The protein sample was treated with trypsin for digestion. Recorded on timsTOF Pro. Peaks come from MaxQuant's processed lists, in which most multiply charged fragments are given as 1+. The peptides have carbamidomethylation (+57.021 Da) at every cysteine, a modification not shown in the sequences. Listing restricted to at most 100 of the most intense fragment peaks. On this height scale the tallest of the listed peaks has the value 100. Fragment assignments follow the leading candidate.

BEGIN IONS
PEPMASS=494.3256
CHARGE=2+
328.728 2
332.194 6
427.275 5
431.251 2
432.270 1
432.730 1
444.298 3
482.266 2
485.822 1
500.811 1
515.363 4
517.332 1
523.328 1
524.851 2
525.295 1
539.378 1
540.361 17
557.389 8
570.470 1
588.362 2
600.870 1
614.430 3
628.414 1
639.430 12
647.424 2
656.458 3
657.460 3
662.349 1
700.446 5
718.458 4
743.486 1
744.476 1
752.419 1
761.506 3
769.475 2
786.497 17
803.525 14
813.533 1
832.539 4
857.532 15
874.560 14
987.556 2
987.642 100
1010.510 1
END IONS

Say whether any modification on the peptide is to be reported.
No modifications to list.

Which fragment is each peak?
444.298 -> y3 +RIR; 557.389 -> y4 +I; 656.458 -> y5 +V; 328.728 -> y5^2; 803.525 -> y6 +F; 874.560 -> y7 +A; 332.194 -> b3 +LAF; 700.446 -> b6 +VIR; 813.533 -> b7 +I; 427.275 -> y3-NH3; 539.378 -> y4-H2O; 540.361 -> y4-NH3; 639.430 -> y5-NH3; 786.497 -> y6-NH3; 857.532 -> y7-NH3; 485.822 -> precursor-NH3^2; 987.642 -> precursor

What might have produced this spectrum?
LAFVIRIR (confidence 99%)

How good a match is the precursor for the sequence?
Calculation gives m/z 494.3267, hence an error of -2.3 ppm.

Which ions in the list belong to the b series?
b3, b6 and b7.